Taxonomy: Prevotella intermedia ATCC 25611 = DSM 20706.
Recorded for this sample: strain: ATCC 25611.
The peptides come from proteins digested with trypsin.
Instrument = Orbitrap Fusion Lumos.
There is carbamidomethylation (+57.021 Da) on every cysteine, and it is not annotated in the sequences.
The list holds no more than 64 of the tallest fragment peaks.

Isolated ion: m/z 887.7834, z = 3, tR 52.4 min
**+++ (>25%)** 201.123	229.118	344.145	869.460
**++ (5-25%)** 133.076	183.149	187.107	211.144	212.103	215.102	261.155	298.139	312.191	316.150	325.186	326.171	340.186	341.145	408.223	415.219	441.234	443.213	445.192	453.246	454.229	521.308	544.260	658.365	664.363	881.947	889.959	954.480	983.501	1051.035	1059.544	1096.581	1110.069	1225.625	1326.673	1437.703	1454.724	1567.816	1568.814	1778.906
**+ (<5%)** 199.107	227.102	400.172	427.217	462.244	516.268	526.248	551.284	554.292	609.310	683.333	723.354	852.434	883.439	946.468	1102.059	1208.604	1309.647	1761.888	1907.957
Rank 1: unassigned